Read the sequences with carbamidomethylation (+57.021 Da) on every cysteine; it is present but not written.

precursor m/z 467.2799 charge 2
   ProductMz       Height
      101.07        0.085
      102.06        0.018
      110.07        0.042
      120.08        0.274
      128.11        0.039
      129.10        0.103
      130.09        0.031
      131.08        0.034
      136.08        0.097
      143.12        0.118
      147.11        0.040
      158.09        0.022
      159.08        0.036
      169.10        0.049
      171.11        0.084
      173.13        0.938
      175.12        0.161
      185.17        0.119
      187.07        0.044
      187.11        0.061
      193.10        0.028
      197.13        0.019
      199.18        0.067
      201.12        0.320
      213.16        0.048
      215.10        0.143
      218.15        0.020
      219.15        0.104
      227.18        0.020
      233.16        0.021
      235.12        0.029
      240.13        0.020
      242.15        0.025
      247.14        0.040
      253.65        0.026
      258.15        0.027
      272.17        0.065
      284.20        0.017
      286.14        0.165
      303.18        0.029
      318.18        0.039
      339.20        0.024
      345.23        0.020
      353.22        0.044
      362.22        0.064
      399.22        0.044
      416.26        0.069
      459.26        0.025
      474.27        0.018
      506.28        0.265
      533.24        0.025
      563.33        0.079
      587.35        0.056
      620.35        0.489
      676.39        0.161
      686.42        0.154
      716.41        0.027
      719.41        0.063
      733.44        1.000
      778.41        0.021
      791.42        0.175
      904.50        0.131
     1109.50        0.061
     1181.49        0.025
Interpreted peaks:
y6 733.44
a2 173.13
y5 620.35
b2 201.12
imm F 120.08
y1 175.12
int(VL-CO) 185.17
int(LG-CO) 143.12
imm Q 101.07
int(LG) 171.11
y4 563.33
y3 416.26
int(VL) 213.16
b4-H2O 353.22
int(LGF) 318.18
y2 303.18
y6-NH3 716.41
int(LQ) 242.15
y1-NH3 158.09
Top candidate: TVLGFLQR (99%)
Calculated monoisotopic mass: 932.5444 Da | Precursor mass error: +1.0 ppm | Intensity explained: 59% | Measured neutral mass: 932.545 Da

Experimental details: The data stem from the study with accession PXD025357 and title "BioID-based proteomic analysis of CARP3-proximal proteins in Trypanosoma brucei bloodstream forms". Biological source: Trypanosoma brucei. Sample details: material: cells; time: bloodstream form. Digestion of the proteins employed trypsin. Instrument for these spectra: Q Exactive. Peaks come from MaxQuant's processed lists, in which most multiply charged fragments are given as 1+.